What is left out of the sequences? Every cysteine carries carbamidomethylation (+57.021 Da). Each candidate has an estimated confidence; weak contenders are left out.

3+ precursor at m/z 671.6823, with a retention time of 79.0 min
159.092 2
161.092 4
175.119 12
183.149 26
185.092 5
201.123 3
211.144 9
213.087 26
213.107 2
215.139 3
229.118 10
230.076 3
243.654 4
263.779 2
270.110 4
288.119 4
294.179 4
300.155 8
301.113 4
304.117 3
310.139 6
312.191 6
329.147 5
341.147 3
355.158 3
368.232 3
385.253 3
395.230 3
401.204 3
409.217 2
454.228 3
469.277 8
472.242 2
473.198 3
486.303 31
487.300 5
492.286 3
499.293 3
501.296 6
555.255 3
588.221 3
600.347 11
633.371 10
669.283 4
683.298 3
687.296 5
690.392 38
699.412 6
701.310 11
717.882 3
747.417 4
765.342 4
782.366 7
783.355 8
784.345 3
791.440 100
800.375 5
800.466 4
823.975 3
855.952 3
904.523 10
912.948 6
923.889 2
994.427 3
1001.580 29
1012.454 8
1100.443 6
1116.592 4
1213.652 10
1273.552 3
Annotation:
  175.12 y1
  183.15 internal PI-CO
  185.09 internal PD-CO
  201.12 a2
  211.14 internal PI
  213.09 internal PD
  215.14 internal IT
  229.12 b2
  230.08 internal ND
  243.65 y4++
  270.11 internal DAT-H2O
  288.12 internal DAT
  294.18 internal PIT-H2O
  300.16 b3
  301.11 internal AND
  310.14 internal PDP
  312.19 internal PIT
  329.15 internal NDV
  401.20 b4
  454.23 b5-H2O
  469.28 y4-NH3
  472.24 b5
  486.30 y4
  492.29 y9-H2O++
  501.30 y9++
  633.37 y5
  683.30 b7-H2O
  690.39 y6
  701.31 b7
  782.37 b8-H2O
  783.36 b8-NH3
  791.44 y7
  800.38 b8
  904.52 y8
  1001.58 y9
  1012.45 b10
  1116.59 y10
  1213.65 y11
Peptide call: IDATANDVPDPITGFPTLR (prob. 0.99)
Chemical formula: C89H141N23O30
Precursor error: +1.8 ppm
Matched intensity: 79%
Bond coverage: 14 of 18
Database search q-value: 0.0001
Protein match: Protein disulfide-isomerase (ASPBRDRAFT_191653, A0A1L9UUR7)
Protein positions: 421-439
Stretches of unproven order: I1-D2, N6-D7, P16-L18

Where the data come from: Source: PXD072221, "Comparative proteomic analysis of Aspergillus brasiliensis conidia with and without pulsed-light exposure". The specimen is from Aspergillus brasiliensis CBS 101740. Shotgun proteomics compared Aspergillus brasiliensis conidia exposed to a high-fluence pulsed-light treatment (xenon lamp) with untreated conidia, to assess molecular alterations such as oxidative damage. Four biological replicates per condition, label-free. Proteins were subjected to digestion with trypsin. Mass spectrometer: Q Exactive HF.